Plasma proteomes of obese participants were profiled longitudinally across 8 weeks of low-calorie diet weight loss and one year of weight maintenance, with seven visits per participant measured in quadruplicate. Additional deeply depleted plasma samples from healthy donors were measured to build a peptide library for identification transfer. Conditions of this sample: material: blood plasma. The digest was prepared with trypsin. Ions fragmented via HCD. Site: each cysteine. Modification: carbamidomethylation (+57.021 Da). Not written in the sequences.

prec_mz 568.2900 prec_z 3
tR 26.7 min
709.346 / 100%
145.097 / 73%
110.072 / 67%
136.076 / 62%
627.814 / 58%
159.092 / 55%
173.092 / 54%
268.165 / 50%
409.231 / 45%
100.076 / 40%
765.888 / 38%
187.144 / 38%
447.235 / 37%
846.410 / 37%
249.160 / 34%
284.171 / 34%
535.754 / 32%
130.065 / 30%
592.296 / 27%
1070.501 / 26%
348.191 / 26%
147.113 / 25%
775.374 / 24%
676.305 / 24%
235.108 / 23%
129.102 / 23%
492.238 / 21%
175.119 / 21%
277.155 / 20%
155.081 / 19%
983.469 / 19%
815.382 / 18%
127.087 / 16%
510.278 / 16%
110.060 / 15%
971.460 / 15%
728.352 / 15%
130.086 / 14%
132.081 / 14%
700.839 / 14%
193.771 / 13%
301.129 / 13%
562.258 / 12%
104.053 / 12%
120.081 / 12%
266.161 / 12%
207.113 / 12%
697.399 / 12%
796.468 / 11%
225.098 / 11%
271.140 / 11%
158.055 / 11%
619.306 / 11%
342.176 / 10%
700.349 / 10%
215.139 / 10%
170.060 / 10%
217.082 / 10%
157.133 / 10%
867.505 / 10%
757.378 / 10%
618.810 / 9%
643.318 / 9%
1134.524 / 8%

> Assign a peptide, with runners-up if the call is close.
ATLYALSHAVNN[Deamidated]YHK
Assignment confidence: firm, 98%
Competing matches: n/a

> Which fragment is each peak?
y12++ 709.346 | a2 145.097 | imm H 110.072 | imm Y 136.076 | y11++ 627.814 | b2 173.092 | b3-H2O 268.165 | y13++ 765.888 | internal TL-CO 187.144 | y3 447.235 | y7 846.410 | internal LY-CO 249.160 | y2 284.171 | y9++ 535.754 | y10++ 592.296 | y9 1070.501 | internal LYA 348.191 | y1 147.113 | y6 775.374 | y5 676.305 | internal YA 235.108 | y1-H2O 129.102 | y8++ 492.238 | internal LY 277.155 | b2-H2O 155.081 | y8 983.469 | y1-NH3 130.086 | y12-NH3++ 700.839 | internal YH 301.129 | y4 562.258 | y2-H2O 266.161 | internal YA-CO 207.113 | internal SH 225.098 | y11-NH3++ 619.306 | internal TL 215.139 | y13-NH3++ 757.378 | y11-H2O++ 618.810